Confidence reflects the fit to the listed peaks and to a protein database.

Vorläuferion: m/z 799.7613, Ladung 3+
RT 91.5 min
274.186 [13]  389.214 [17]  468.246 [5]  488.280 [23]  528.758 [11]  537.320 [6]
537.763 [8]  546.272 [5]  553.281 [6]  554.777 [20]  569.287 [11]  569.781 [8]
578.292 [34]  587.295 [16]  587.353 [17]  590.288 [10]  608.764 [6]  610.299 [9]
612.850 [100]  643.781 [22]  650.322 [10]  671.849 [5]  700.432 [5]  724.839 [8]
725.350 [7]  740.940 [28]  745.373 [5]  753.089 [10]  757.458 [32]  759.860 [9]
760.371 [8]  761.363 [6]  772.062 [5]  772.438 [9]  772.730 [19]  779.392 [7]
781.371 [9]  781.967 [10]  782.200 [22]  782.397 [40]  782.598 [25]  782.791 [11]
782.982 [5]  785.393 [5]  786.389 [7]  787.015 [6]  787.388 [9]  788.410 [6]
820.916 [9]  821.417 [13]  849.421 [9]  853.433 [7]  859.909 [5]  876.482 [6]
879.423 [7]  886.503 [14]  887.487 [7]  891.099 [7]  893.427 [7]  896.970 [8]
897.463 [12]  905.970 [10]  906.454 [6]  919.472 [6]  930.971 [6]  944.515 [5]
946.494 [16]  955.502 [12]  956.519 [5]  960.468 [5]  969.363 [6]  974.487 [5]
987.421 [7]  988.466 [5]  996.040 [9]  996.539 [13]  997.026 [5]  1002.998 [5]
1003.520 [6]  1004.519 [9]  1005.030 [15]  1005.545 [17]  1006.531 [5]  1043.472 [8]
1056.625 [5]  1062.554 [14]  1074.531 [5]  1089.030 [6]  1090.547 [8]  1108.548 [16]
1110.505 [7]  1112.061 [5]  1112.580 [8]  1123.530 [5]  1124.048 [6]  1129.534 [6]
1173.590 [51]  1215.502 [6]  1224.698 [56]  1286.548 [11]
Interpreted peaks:
612.850 → y12^2
1224.698 → y12
1173.590 → b11
578.292 → b11-H2O^2
757.458 → y7
488.280 → y4
389.214 → y3
587.353 → y5
587.295 → b5
946.494 → b19-H2O^2
1005.030 → b20^2
1062.554 → b21^2
886.503 → y8
274.186 → y2
996.539 → b20-NH3^2
821.417 → b16^2 iso1
897.463 → b18-NH3^2
955.502 → b19^2
569.287 → b5-H2O
528.758 → b10-H2O^2
905.970 → b18^2
820.916 → b16^2
996.040 → b20-H2O^2
849.421 → b17^2
896.970 → b18-H2O^2
537.763 → b10^2
1074.531 → b10
468.246 → internal PAGIE
700.432 → y6
Peptide candidates:
1. SANWKDASLTVPAGIEGIVVDVR | 99%
Chemical formula: C106H173N29O34; Calculated mass: 2396.2700 Da; Error: -3.3 ppm; Order not fixed by the main ion series: S1-K5, D6-T10, P12-I15, V22-R23

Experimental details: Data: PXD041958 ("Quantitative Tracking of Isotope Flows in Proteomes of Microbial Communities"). Recorded for this sample: organism: acid mine drainage microbial community; material: biofilm; time: time point 0; setting: laboratory bioreactor, 40 °C, aerobic. The digesting enzyme was trypsin. The instrument was LTQ Orbitrap Velos, and the fragmentation method was CID.